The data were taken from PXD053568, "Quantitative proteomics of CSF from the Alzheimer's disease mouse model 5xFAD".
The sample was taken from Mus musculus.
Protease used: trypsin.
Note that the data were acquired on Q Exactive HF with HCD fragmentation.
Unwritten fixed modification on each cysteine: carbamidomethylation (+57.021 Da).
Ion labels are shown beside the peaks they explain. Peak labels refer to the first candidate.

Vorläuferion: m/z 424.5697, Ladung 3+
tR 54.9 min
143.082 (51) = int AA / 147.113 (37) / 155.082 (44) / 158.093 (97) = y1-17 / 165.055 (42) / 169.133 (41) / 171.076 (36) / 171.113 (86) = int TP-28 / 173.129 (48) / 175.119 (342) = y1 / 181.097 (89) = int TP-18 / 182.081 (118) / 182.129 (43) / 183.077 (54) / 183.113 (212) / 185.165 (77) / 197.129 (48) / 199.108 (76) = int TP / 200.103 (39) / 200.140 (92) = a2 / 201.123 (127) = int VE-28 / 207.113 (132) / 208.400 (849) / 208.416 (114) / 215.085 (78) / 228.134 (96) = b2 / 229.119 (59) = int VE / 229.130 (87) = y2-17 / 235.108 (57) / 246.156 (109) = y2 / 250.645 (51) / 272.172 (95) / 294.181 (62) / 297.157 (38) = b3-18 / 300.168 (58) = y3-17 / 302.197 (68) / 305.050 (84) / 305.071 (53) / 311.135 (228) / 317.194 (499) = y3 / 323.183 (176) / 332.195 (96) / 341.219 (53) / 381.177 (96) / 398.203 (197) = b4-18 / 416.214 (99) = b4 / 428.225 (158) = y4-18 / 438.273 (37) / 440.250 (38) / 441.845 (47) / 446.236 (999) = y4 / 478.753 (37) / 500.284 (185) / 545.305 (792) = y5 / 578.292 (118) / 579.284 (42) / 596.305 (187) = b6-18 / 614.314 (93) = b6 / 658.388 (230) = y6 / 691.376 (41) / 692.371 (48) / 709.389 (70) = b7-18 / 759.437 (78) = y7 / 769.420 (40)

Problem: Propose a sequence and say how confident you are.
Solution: {"QVSTPTLVEAAR": 0.99}

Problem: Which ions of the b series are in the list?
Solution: b2, b4 and b6.

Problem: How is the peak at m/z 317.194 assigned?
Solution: The signal at m/z 317.194 corresponds to y3, namely the last 3 residues (AAR), charge 1+.